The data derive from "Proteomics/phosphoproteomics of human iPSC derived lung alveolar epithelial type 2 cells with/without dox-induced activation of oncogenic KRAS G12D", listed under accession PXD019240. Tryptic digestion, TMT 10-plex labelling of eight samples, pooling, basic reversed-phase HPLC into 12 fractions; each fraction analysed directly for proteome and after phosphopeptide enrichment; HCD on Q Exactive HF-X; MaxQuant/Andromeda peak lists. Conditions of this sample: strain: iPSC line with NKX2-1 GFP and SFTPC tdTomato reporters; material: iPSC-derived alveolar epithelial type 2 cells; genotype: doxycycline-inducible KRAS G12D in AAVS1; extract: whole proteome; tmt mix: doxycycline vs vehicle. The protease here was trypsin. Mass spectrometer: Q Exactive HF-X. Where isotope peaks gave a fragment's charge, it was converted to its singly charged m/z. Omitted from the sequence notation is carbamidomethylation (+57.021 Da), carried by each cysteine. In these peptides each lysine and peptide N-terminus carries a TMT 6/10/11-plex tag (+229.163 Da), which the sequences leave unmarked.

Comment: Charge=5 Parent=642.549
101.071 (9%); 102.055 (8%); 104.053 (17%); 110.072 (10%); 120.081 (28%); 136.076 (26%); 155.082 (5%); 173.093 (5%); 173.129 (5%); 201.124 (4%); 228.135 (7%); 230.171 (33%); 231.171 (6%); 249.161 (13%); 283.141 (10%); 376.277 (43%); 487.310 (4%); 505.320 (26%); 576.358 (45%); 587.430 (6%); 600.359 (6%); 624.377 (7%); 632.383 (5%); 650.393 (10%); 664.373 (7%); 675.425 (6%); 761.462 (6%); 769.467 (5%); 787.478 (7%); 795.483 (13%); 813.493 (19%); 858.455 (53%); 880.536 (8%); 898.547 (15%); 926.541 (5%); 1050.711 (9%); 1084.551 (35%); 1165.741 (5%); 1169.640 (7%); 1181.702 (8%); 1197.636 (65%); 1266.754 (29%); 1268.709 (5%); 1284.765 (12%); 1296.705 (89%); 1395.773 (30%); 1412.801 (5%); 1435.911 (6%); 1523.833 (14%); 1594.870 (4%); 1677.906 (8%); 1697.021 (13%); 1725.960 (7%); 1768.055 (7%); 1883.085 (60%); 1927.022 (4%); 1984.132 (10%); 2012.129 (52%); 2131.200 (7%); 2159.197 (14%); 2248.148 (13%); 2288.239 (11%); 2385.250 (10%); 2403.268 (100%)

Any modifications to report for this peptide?
No, nothing to report.

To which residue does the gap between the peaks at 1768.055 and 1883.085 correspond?
The two peaks differ by 115.030; this matches aspartate (D), residue mass 115.027.

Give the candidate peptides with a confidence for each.
KWGFTKFNADEFEDMVAEK
How sure: 99%
Could also be: none close

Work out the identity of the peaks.
376.277 is y1, 505.320 is y2, 576.358 is y3, 675.425 is y4, 587.430 is b1, 1435.911 is b6, 1697.021 is b8, 1768.055 is b9, 1883.085 is b10, 2012.129 is b11, 2159.197 is b12, 2288.239 is b13, 2403.268 is b14, 487.310 is y2-H2O, 2385.250 is b14-H2O, 1984.132 is a11, 2131.200 is a12, 102.055 is E immonium, 104.053 is M immonium, 120.081 is F immonium, 230.171 is intact tag

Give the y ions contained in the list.
y1, y2, y3 and y4.